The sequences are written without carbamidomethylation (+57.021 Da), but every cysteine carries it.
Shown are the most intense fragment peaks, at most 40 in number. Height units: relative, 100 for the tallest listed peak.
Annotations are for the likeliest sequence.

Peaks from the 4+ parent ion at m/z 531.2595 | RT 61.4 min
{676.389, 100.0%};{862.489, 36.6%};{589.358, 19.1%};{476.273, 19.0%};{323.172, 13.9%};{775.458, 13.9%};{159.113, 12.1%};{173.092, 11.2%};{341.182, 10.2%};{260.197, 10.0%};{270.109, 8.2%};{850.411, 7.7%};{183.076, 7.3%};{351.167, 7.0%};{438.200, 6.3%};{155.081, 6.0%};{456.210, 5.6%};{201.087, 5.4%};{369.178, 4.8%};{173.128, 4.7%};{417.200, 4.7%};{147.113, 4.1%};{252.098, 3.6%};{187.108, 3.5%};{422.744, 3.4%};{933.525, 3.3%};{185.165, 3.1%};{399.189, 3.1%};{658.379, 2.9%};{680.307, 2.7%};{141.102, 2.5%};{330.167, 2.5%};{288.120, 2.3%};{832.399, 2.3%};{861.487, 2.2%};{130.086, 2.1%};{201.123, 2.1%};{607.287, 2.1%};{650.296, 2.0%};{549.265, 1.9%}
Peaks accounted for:
| m/z | ion |
|---|---|
| 607.287 | y5 |
Candidates:
1) TGTTVLMATHDHHIVDSMR - tentative, 60%
2) another sequence or form - tentative, 40%
Precursor neutral mass: 2121.009 Da
Further peaks fit a co-eluting peptide: EASVSLSEIK [z=2] - y1 147.113, b2 201.087, y2 260.197, b3 288.120, y4 476.273, y5 589.358, y6 676.389, y7 775.458, y8 862.489, y9 933.525

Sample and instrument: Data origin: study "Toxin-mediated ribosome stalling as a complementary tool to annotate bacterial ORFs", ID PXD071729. Sampled organism(s): Mycobacterium tuberculosis H37Rv. The sample was digested using trypsin. What were the spectra measured on? Orbitrap Eclipse.